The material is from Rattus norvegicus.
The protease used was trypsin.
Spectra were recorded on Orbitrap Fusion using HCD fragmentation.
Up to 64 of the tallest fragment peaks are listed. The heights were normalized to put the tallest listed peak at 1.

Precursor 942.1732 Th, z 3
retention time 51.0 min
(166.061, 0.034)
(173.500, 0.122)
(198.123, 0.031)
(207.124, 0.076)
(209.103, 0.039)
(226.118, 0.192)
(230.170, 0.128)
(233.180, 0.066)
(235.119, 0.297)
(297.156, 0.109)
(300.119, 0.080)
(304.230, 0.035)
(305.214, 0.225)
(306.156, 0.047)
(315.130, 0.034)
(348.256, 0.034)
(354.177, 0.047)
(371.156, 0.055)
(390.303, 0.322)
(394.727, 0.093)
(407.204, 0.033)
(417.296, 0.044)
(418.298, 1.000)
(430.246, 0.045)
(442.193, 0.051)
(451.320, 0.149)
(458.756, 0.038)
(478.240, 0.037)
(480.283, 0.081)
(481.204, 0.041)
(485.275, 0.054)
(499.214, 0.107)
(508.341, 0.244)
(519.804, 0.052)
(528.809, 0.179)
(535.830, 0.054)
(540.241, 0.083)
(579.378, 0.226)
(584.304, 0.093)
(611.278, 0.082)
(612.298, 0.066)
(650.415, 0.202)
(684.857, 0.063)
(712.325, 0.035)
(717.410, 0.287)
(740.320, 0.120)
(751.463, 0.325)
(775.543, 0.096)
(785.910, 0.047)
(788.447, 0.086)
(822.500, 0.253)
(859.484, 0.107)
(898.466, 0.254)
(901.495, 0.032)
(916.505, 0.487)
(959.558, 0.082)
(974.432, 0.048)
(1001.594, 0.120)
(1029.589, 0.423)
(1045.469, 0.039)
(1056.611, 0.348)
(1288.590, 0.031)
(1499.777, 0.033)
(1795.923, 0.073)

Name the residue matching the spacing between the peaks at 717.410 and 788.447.
That is a gap of 71.037, so it matches alanine (A) (residue mass 71.037).

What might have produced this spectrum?
[+304.2071]-LPSDAAGIPQAGGEAEPHATAAGK[+304.2071] (prob. 99%)

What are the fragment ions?
  198.123 internal PQ-CO
  207.124 internal PH-CO
  209.103 internal HA
  226.118 internal PQ
  235.119 internal PH
  297.156 internal PQA
  300.119 internal PSD
  305.214 whole tag
  306.156 internal PHA
  315.130 internal DAAG
  354.177 internal PQAG
  371.156 internal PSDA
  390.303 a1
  407.204 internal PHAT
  418.298 b1
  442.193 internal PSDAA
  451.320 y1
  478.240 internal PHATA
  480.283 y7^2
  499.214 internal PSDAAG
  508.341 y2
  519.804 y8-H2O^2
  528.809 y8^2
  540.241 internal PQAGGE
  579.378 y3
  650.415 y4
  684.857 y11-NH3^2
  717.410 b4
  751.463 y5
  785.910 y14^2
  788.447 b5
  822.500 y6
  859.484 b6
  898.466 y16^2
  916.505 b7
  959.558 y7
  1001.594 a8
  1029.589 b8
  1056.611 y8
  1499.777 y13
  1795.923 y16